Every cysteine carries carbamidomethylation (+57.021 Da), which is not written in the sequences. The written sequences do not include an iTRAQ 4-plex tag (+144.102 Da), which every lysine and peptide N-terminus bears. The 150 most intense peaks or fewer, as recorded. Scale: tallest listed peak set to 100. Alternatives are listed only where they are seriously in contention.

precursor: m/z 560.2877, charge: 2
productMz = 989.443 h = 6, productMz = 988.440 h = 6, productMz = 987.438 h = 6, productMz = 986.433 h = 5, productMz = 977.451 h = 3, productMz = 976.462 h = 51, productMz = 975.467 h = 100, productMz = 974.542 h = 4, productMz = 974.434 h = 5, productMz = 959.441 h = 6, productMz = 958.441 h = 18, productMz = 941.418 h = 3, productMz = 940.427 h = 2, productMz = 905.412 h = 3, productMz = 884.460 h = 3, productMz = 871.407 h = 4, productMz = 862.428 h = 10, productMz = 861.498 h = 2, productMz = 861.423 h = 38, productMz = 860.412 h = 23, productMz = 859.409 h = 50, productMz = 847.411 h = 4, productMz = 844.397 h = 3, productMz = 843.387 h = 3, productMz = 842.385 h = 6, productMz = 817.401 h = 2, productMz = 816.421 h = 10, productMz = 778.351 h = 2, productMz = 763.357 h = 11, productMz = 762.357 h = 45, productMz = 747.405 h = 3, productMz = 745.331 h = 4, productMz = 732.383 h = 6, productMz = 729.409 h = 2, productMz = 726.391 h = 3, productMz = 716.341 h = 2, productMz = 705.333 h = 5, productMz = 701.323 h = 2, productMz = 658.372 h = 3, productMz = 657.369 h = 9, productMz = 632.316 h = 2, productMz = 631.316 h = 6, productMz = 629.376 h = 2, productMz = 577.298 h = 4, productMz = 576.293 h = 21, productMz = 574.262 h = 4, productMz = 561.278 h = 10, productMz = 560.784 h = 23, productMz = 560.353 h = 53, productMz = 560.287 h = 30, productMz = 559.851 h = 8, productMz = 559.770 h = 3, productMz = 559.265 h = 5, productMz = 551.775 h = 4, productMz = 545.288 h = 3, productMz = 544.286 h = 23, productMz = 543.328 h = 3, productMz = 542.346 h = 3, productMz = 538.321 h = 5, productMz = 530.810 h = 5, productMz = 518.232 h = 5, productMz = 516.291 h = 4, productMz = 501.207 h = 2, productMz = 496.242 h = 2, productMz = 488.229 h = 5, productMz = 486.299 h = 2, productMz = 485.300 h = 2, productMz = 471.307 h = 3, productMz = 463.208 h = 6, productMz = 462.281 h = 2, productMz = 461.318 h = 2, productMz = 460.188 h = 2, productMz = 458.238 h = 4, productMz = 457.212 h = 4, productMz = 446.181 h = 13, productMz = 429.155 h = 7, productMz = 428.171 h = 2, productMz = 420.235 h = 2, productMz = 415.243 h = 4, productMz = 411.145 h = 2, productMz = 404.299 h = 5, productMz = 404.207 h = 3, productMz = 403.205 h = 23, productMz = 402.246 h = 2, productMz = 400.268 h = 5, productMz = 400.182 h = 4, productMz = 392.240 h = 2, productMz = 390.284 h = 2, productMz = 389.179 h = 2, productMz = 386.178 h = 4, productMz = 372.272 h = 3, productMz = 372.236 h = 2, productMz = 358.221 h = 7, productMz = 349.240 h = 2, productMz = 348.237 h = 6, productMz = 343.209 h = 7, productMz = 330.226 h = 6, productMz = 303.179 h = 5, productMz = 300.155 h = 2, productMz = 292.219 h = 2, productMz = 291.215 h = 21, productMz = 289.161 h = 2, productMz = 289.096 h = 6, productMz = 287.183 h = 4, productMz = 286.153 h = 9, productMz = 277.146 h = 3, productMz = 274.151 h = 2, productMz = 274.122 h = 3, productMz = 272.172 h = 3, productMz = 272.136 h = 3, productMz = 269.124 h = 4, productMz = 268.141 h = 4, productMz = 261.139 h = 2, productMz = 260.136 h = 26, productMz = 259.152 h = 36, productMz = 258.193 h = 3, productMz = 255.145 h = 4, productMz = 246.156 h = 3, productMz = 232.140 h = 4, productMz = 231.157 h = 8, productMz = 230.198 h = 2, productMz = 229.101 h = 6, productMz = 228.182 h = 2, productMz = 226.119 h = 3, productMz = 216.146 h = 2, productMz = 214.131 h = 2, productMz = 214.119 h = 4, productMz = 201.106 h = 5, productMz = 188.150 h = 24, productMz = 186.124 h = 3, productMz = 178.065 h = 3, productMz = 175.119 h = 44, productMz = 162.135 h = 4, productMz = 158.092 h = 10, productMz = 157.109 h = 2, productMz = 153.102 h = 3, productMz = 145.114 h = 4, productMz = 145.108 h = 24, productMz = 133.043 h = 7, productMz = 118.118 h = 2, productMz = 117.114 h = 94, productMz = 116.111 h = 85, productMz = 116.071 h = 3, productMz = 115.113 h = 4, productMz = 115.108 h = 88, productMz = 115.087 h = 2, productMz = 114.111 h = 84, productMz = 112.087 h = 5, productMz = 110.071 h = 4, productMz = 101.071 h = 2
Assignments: 175.119: y1 +R; 303.179: y2 +Q; 463.208: y3 +C; 576.293: y4 +L; 705.333: y5 +E; 762.357: y6 +G; 861.423: y7 +V; 259.152: b1 +N; 358.221: b2 +V; 415.243: b3 +G; 544.286: b4 +E; 657.369: b5 +L; 817.401: b6 +C; 157.109: y1-18; 158.092: y1-17; 286.153: y2-17; 446.181: y3-17; 745.331: y6-17; 231.157: a1; 330.226: a2; 516.291: a4; 629.376: a5; 551.775: p-17^2; 560.287: p^2; 300.155: int GEL; 460.188: int GELC; 101.071: Imm-Q; 112.087: Imm-R-17; 133.043: Imm-C(cam); 145.108: whole tag; 114.111: tag reporter; 115.108: tag reporter; 115.113: tag reporter; 116.111: tag reporter; 117.114: tag reporter; 118.118: tag reporter iso1; 545.288: b4 iso1; 560.784: p^2 iso1; 577.298: y4 iso1; 658.372: b5 iso1; 763.357: y6 iso1; 862.428: y7 iso1
Best match: NVGELCQR
Posterior probability: 99%
Could also be: none
Modified residues: only the fixed ones; Molecular formula: C42[13C]3H78N15[15N]O15S; Error: -1.4 ppm; Intensity explained: 52%; Bonds covered: 7 of 7; Source protein: Prenylated Rab acceptor protein 1 (Rabac1, Q9Z0S9); Species: Mus musculus; Stretches of unproven order: none

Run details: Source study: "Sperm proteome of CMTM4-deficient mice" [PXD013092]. Taxonomy: Mus musculus. Conditions of this sample: material: sperm; itraq mix: Cmtm4 knockout and wild type. The peptides come from proteins digested with trypsin. Instrument = Q Exactive.